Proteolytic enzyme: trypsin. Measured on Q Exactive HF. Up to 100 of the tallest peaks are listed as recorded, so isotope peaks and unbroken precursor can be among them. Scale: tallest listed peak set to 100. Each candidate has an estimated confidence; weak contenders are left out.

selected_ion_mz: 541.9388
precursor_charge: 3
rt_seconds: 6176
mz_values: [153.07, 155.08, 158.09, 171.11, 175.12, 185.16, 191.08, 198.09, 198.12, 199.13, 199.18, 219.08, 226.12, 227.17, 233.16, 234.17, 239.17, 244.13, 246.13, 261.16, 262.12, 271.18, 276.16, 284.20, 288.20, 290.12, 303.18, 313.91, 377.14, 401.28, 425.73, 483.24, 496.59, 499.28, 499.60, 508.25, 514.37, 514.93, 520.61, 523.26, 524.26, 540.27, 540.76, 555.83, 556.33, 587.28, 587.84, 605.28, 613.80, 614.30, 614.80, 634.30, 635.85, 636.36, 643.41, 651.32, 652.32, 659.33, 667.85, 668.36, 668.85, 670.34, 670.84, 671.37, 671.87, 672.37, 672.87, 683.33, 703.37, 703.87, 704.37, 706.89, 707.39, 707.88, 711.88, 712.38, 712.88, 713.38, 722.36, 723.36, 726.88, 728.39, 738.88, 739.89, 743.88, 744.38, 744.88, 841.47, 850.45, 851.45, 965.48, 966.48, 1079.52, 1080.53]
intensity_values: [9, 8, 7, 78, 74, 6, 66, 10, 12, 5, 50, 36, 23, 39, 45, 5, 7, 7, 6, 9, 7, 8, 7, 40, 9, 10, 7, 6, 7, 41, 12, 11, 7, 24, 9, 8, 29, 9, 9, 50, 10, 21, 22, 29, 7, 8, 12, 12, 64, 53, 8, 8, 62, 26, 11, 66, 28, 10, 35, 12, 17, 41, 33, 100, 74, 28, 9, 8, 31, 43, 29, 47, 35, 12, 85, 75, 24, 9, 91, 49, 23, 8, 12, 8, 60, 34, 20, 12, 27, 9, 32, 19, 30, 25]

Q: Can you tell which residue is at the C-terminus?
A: Arginine, symbol R.

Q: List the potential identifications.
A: M[Oxidation]AAC[Carbamidomethyl]LRDM[Oxidation]EIILR (confident, 99%)

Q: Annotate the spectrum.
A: 155.08 [b2-CH4SO]; 158.09 [y1-NH3]; 175.12 [y1]; 191.08 [a2]; 219.08 [b2]; 226.12 [b3-CH4SO]; 262.12 [a3]; 271.18 [y2-NH3]; 288.20 [y2]; 290.12 [b3]; 401.28 [y3]; 514.37 [y4]; 520.61 [p-CH4SO(3+)]; 555.83 [y9-CH4SO(2+)]; 556.33 [y9-CH4SO(2+) iso1]; 587.84 [y9(2+)]; 635.85 [y10-CH4SO(2+)]; 636.36 [y10-CH4SO(2+) iso1]; 643.41 [y5]; 659.33 [y10-NH3(2+)]; 667.85 [y10(2+)]; 671.37 [y11-CH4SO(2+)]; 671.87 [y11-CH4SO(2+) iso1]; 672.37 [y11-CH4SO(2+) iso2]; 672.87 [y11-CH4SO(2+) iso3]; 703.37 [y11(2+)]; 703.87 [y11(2+) iso1]; 704.37 [y11(2+) iso2]; 706.89 [y12-CH4SO(2+)]; 707.39 [y12-CH4SO(2+) iso1]; 738.88 [y12(2+)]; 841.47 [y7-CH4SO]
Probable second peptide in the scan: AVILFNDKAQGYQR (3+), giving 171.11 [b2]; 284.20 [b3]; 303.18 [y2]; 523.26 [y4]; 651.32 [y5]; 722.36 [y6]; 850.45 [y7]; 965.48 [y8]; 1079.52 [y9]